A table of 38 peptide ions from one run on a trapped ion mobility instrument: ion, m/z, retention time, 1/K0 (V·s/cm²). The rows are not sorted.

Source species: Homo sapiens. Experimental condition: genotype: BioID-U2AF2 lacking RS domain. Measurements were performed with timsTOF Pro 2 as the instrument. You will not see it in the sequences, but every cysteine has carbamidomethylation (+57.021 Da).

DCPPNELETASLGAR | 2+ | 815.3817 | 58.4 min | 1.048
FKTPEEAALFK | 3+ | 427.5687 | 57.4 min | 0.839
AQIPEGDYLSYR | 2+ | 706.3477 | 60.5 min | 1.018
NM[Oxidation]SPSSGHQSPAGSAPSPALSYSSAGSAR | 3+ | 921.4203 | 43.8 min | 1.043
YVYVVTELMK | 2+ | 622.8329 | 76.0 min | 0.964
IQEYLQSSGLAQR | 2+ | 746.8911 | 53.8 min | 1.039
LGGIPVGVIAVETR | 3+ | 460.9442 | 77.6 min | 0.850
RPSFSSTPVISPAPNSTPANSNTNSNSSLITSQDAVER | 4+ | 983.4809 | 66.0 min | 1.089
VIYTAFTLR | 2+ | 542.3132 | 68.3 min | 0.908
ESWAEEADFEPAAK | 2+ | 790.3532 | 62.4 min | 1.066
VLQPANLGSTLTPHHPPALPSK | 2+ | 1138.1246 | 61.3 min | 1.370
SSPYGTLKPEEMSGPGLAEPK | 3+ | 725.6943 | 59.8 min | 0.910
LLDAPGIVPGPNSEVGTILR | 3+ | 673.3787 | 87.1 min | 0.924
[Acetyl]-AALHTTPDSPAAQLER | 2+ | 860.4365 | 58.7 min | 1.103
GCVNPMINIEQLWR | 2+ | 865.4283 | 93.5 min | 1.082
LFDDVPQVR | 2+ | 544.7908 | 61.0 min | 0.876
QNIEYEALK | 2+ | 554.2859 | 46.3 min | 0.920
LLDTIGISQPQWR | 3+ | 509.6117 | 76.0 min | 0.842
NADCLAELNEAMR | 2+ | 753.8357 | 63.4 min | 1.022
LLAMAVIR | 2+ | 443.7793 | 64.6 min | 0.828
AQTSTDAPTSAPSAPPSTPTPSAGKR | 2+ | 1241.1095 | 40.3 min | 1.271
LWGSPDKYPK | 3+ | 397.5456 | 41.7 min | 0.798
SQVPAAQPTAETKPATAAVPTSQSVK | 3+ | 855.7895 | 47.5 min | 0.998
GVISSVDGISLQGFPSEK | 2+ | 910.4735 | 81.1 min | 1.116
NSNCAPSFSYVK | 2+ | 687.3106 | 49.0 min | 0.977
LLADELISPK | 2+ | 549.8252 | 67.0 min | 0.933
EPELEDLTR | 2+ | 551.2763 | 55.9 min | 0.909
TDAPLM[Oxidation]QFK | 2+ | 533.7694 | 47.1 min | 0.885
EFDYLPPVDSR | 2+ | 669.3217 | 68.2 min | 0.965
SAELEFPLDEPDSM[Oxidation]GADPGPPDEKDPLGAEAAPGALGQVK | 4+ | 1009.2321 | 85.1 min | 1.133
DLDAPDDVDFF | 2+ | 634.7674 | 95.5 min | 0.913
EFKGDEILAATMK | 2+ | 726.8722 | 63.1 min | 1.024
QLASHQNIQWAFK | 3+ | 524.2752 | 56.6 min | 0.861
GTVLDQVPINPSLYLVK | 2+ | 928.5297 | 91.9 min | 1.139
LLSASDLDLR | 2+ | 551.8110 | 82.4 min | 0.884
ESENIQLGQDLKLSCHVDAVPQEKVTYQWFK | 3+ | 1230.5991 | 78.2 min | 1.228
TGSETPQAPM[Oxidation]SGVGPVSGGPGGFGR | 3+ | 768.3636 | 58.0 min | 0.928
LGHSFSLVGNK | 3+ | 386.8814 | 43.7 min | 0.737